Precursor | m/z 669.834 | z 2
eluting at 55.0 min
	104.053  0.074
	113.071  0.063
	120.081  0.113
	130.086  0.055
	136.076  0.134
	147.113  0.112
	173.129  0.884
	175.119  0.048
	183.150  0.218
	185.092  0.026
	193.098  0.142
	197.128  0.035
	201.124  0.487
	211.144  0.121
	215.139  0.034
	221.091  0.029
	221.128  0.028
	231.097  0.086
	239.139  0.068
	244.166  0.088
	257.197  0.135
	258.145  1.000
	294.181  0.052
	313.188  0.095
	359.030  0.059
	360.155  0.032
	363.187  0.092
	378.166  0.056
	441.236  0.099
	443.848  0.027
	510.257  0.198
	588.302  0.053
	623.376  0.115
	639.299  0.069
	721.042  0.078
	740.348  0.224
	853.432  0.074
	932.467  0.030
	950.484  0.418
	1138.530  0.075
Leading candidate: SLGMPITEFSEK
ID confidence: near certain, 99%
Alternatives: nothing close
Molecular formula: C59H95N13O20S | Monoisotopic mass: 1337.6537 Da | Backbone bonds with an ion: 9 of 11 | Measured neutral mass: 1337.653 Da | Order not fixed by the main ion series: S1-L2, S10-E11
Matched peaks: 104.05 immonium M | 120.08 immonium F | 130.09 y1-NH3 | 147.11 y1 | 173.13 a2 | 183.15 PI-CO internal | 197.13 IT-H2O internal | 201.12 b2 | 211.14 PI internal | 215.14 IT internal | 231.10 TE internal | 258.15 b3 | 360.16 TEF-H2O internal | 363.19 y3 | 378.17 TEF internal | 441.24 PITE internal | 510.26 y4 | 588.30 PITEF internal | 639.30 y5 | 740.35 y6 | 853.43 y7 | 932.47 y8-H2O | 950.48 y8

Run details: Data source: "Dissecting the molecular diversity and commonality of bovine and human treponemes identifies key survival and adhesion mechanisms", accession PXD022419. Conditions of this sample: material: cell pellet. Digestion of the proteins employed trypsin. Mass spectrometer: Q Exactive.